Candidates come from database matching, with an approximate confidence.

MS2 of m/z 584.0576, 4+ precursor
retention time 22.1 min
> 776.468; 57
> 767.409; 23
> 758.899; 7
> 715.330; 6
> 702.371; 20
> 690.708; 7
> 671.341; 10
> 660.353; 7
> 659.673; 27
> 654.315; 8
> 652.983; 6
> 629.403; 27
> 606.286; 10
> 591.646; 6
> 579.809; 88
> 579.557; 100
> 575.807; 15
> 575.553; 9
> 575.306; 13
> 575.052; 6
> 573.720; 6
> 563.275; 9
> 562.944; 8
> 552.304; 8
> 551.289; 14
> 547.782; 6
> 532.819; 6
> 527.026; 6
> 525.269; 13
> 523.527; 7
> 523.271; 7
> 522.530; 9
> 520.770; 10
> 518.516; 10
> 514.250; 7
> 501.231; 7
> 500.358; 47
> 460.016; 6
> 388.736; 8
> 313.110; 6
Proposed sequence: EVKGEEKGENQNSKFEVRLL
Estimated probability: 0.90
Lower-ranked matches: none close
Formula: C100H165N29O35
Calculated mass: 2332.2023 Da
Error: -0.4 ppm
Matched intensity: 68%
Backbone bonds with an ion: 7 of 19
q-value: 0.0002
From protein: Secretogranin-1 (Chgb, P16014)
Position in protein: 67-86
Neutral mass: 2332.201 Da
Explained peaks: 388.736 is y6++, 500.358 is y4, 525.269 is b5-H2O, 579.557 is parent-H2O++++, 579.809 is parent-NH3++++, 606.286 is b11-NH3++, 629.403 is y5, 654.315 is b6-H2O, 659.673 is y17+++, 702.371 is y18+++, 715.330 is b13++, 758.899 is y13-NH3++, 767.409 is y13++, 776.468 is y6

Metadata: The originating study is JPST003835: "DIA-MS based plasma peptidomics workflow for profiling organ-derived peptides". Organism: Mus musculus. The sample: material: cerebellum; extract: endogenous peptide extract. The peptides went into the measurement without being digested by a protease. MS instrument: timsTOF HT.